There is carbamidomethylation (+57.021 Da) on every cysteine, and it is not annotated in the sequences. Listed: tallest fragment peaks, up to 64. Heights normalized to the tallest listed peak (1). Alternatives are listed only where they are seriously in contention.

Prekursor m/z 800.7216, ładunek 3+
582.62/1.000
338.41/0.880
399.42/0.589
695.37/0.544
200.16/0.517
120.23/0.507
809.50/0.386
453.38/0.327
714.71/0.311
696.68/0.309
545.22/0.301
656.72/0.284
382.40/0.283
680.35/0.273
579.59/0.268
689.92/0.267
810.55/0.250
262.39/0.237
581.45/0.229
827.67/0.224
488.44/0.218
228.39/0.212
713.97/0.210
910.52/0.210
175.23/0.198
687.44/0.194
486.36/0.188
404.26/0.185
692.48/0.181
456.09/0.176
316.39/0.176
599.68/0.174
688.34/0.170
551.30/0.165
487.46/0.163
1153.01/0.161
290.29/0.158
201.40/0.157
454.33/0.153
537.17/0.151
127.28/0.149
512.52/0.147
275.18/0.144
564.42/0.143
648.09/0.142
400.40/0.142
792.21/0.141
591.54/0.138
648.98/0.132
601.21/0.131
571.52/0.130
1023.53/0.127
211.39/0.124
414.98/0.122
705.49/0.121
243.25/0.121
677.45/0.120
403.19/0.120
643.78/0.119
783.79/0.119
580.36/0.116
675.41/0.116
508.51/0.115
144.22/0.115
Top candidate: NLK(carb)SLDLFNCEITNLEDYR
P(correct): 0.90
Modifications: carbamylation on K3 | Molecular formula: C103H162N28O36S | Calculated mass: 2399.1427 Da | Share of listed intensity explained: 55% | Cleavages seen: 15 of 18 | Protein match: Acidic leucine-rich nuclear phosphoprotein 32 family member E (Anp32e, P97822)
Fragment annotation:
582.62/1.000 y4+
338.41/0.880 y2+
399.42/0.589 b3+
695.37/0.544 y5+
200.16/0.517 a2+ or b3++
120.23/0.507 F immonium
809.50/0.386 y6+
453.38/0.327 y3+
714.71/0.311 ?
696.68/0.309 ?
545.22/0.301 b9++
656.72/0.284 ?
382.40/0.283 b3-NH3+
680.35/0.273 ?
579.59/0.268 ?
689.92/0.267 ?
810.55/0.250 y6+ isotope
262.39/0.237 ?
581.45/0.229 b5-H2O+
827.67/0.224 b7+
488.44/0.218 ?
228.39/0.212 b2+
713.97/0.210 y11++
910.52/0.210 y7+
175.23/0.198 y1+
687.44/0.194 ?
486.36/0.188 b4+
404.26/0.185 ?
692.48/0.181 ?
456.09/0.176 y7++
316.39/0.176 ?
599.68/0.174 b5+
688.34/0.170 ?
551.30/0.165 ?
487.46/0.163 ?
1153.01/0.161 ?
290.29/0.158 ?
201.40/0.157 ?
454.33/0.153 ?
537.17/0.151 ?
127.28/0.149 ?
512.52/0.147 y8++
275.18/0.144 ?
564.42/0.143 y4-H2O+
648.09/0.142 ?
400.40/0.142 b3+ isotope
792.21/0.141 ?
591.54/0.138 ?
648.98/0.132 ?
601.21/0.131 ?
571.52/0.130 ?
1023.53/0.127 y8+
211.39/0.124 ?
414.98/0.122 ?
705.49/0.121 ?
243.25/0.121 ?
677.45/0.120 y5-H2O+
403.19/0.120 ?
643.78/0.119 ?
783.79/0.119 ?
580.36/0.116 ?
675.41/0.116 ?
508.51/0.115 ?
144.22/0.115 ?

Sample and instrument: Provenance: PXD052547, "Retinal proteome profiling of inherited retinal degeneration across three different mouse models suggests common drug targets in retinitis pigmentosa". The analysed material came from Mus musculus. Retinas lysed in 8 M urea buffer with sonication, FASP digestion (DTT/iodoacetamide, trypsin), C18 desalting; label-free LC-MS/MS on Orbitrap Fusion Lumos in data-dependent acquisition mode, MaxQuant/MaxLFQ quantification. Digestion protease: trypsin. Recorded with HCD fragmentation (instrument: Orbitrap Fusion Lumos). Fragment m/z values are accurate only to about 0.5.